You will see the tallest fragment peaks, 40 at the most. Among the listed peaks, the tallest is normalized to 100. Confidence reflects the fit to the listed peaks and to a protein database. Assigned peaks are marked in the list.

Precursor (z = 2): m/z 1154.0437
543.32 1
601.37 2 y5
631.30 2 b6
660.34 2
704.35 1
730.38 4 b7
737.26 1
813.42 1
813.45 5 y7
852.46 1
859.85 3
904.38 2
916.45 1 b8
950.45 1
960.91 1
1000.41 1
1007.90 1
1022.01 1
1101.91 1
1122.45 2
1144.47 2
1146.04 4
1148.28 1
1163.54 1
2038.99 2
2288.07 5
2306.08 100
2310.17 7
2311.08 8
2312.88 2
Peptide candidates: {"APYADLVWC[Carbamidomethyl]ETSTPDLELAR": "highly likely"}
Modified residues: carbamidomethylation on C9; Molecular formula: C102H155N25O34S; Backbone bonds with an ion: 5 of 19; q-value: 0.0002; Precursor neutral mass: 2306.073 Da; Specificity: one end was not made by the enzyme

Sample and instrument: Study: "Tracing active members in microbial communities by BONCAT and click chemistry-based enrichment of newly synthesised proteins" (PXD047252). Organisms in this study: Saccharomyces cerevisiae and Escherichia coli str. K-12 substr. W3110. Proteins were proteolysed with trypsin. Measurements were performed with Bruker Daltonics timsTOF series as the instrument.